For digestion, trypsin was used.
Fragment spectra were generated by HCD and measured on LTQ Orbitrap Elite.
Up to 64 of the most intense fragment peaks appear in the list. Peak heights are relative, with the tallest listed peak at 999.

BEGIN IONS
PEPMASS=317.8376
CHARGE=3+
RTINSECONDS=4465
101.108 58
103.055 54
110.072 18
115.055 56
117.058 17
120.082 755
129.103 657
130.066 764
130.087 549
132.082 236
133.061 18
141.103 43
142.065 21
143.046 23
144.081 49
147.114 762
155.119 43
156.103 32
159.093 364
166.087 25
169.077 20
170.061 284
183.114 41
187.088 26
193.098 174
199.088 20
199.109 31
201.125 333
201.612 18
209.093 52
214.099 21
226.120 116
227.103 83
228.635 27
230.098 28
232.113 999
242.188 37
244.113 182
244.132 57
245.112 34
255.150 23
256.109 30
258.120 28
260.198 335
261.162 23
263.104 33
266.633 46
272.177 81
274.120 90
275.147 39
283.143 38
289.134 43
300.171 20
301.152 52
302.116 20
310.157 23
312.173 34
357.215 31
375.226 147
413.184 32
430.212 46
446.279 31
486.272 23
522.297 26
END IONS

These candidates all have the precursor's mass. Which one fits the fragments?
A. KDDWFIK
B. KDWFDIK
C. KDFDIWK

It is B, KDWFDIK. Ion matches (b and y): 3 for A, 6 for B and 4 for C.

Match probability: 99%
Assignments: y1+ = 147.114, y2+ = 260.198, y3+ = 375.226, y4+ = 522.297, b2+ = 244.132, b3+ = 430.212, y1-H2O+ = 129.103, y1-NH3+ = 130.087, y2-H2O+ = 242.188, y3-H2O+ = 357.215, b2-H2O+ = 226.120, b2-NH3+ = 227.103, b3-NH3+ = 413.184, a1+ = 101.108, imm F = 120.082, imm W = 159.093